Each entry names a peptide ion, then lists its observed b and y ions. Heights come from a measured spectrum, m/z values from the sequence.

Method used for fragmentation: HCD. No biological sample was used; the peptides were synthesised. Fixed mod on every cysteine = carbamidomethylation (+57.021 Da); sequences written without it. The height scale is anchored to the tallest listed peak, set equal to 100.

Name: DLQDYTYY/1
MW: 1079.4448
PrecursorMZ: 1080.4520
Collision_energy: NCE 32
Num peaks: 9
182.081 7 y1
229.118 56 b2
345.145 23 y2
357.177 65 b3
446.192 4 y3
472.204 100 b4
609.255 2 y4
635.267 14 b5
736.315 13 b6

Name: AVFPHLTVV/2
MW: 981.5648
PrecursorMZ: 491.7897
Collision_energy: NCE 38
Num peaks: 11
118.086 85 y1
171.113 100 b2
217.155 23 y2
318.181 6 b3
415.234 5 b4
433.250 21 b8(2+)
552.293 26 b5
568.345 40 y5
665.398 31 y6
766.425 15 b7
812.466 11 y7

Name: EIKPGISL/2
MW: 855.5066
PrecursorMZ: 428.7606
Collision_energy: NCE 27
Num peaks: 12
132.102 66 y1
219.134 100 y2
243.134 3 b2
332.218 1 y3
371.229 2 b3
468.282 2 b4
486.292 14 y5
525.303 1 b5
614.387 38 y6
638.387 8 b6
725.419 5 b7
727.471 2 y7

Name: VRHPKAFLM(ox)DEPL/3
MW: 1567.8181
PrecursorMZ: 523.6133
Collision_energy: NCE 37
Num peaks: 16
132.102 3 y1
229.155 100 y2
256.177 16 b2
309.695 2 b5(2+)
345.214 5 b6(2+)
393.236 30 b3
418.748 6 b7(2+)
475.290 18 b8(2+)
490.288 4 b4
548.808 7 b9(2+)
606.321 19 b10(2+)
618.383 7 b5
670.843 5 b11(2+)
689.421 6 b6
836.489 6 b7
949.573 3 b8

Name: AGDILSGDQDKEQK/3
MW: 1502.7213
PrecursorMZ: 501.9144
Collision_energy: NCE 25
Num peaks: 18
129.066 10 b2
147.113 2 y1
244.093 26 b3
275.171 3 y2
357.177 10 b4
445.714 1 y7(2+)
470.261 4 b5
474.225 14 y8(2+)
517.741 58 y9(2+)
532.309 3 y4
574.283 100 y10(2+)
630.825 22 y11(2+)
647.336 1 y5
688.339 38 y12(2+)
716.849 40 y13(2+)
775.394 2 y6
947.443 3 y8
1034.475 5 y9

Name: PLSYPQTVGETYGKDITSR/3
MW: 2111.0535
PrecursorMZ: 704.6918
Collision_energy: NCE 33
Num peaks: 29
175.119 9 y1
211.144 34 b2
262.151 2 y2
298.176 33 b3
363.199 8 y3
388.717 2 y7(2+)
461.239 8 b4
470.248 5 y8(2+)
476.283 19 y4
520.772 7 y9(2+)
591.310 13 y5
613.804 8 y11(2+)
663.338 7 y12(2+)
686.351 3 b6
713.862 12 y13(2+)
719.405 5 y6
776.426 25 y7
777.892 8 y14(2+)
787.398 5 b7
826.418 100 y15(2+)
907.950 16 y16(2+)
939.489 16 y8
951.466 17 y17(2+)
1008.008 5 y18(2+)
1040.537 14 y9
1169.580 8 y10
1226.601 39 y11
1325.670 13 y12
1426.717 13 y13

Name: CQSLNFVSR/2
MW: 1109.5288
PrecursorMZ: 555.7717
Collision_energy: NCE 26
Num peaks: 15
175.119 4 y1
262.151 15 y2
289.096 39 b2
361.219 12 y3
376.129 11 b3
475.756 2 y8(2+)
489.213 2 b4
508.288 14 y4
603.255 2 b5
622.331 33 y5
735.415 20 y6
750.324 1 b6
822.447 100 y7
849.392 1 b7
950.505 4 y8

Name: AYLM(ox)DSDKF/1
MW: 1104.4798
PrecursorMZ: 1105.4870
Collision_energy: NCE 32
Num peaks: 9
235.108 100 b2
294.181 55 y2
348.192 78 b3
409.208 29 y3
495.227 24 b4
496.240 48 y4
611.267 59 y5
758.303 37 y6
871.387 31 y7

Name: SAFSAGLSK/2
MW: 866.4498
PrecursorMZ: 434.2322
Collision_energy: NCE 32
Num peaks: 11
147.113 10 y1
159.076 48 b2
234.145 39 y2
306.145 6 b3
347.229 8 y3
355.198 7 y7(2+)
404.250 28 y4
475.287 45 y5
562.320 100 y6
709.388 90 y7
780.425 6 y8

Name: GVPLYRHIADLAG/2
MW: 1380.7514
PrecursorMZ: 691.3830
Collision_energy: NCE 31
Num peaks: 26
147.076 6 y2
157.097 11 b2
254.150 6 b3
260.160 5 y3
367.234 1 b4
375.187 2 y4
412.232 4 b7(2+)
446.225 2 y5
468.774 5 b8(2+)
504.293 9 b9(2+)
561.806 65 b10(2+)
564.812 2 y10(2+)
613.338 100 y11(2+)
618.348 36 b11(2+)
653.867 20 b12(2+)
686.398 5 b6
696.367 3 y7
823.457 8 b7
852.469 9 y8
936.541 9 b8
1007.578 5 b9
1015.532 13 y9
1122.605 9 b10
1128.616 8 y10
1225.669 27 y11
1235.690 2 b11

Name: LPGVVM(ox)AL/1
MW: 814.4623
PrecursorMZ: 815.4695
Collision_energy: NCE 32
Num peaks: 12
203.139 3 y2
211.144 23 b2
268.166 48 b3
350.174 43 y3
367.234 94 b4
449.243 28 y4
466.302 76 b5
548.311 3 y5
605.333 3 y6
613.338 42 b6
684.375 39 b7
702.385 100 y7